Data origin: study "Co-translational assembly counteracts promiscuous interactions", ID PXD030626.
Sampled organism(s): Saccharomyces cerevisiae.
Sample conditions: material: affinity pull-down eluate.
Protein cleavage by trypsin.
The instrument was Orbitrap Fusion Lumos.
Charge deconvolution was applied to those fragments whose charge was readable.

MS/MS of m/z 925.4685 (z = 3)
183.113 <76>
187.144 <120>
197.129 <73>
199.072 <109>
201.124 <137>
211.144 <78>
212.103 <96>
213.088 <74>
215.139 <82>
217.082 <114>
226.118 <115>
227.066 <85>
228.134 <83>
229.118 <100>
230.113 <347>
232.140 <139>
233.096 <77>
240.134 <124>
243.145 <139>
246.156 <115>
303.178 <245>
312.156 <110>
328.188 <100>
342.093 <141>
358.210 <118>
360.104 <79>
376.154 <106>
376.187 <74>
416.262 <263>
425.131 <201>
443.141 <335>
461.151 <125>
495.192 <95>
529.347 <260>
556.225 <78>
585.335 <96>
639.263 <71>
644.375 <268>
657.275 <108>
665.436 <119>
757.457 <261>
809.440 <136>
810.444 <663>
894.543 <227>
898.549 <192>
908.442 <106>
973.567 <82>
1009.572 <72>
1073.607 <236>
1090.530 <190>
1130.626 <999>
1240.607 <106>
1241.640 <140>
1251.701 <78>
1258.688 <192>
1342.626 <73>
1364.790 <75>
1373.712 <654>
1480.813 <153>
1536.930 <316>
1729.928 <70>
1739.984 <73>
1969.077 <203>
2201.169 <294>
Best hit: EDDTITMFDILNSQEKPIVLNKPN
Match probability: 90%
Molecular formula: C121H196N30O42S; Mass error: -0.3 ppm; Share of listed intensity explained: 27%; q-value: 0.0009; Protein: Nucleoporin NUP82 (NUP82, P40368); Protein positions: 147-170; Taxon: Saccharomyces cerevisiae; Order not fixed by the main ion series: E1-D3, T6-M7, F8-L11, N12-K16, P17-V19, L20-N21, P23-N24
Assignments:
m/z 230.113: y2
m/z 358.210: y3
m/z 585.335: y5
m/z 894.543: y8
m/z 1480.813: y13
m/z 1969.077: y17
m/z 2201.169: y19
m/z 360.104: b3
m/z 461.151: b4
m/z 212.103: y2-H2O
m/z 213.088: y2-NH3
m/z 227.066: b2-H2O
m/z 342.093: b3-H2O
m/z 443.141: b4-H2O
m/z 556.225: b5-H2O
m/z 657.275: b6-H2O
m/z 217.082: a2
m/z 376.187: int(FDI)
m/z 495.192: int(TMFD)
m/z 665.436: int(PIVLNK)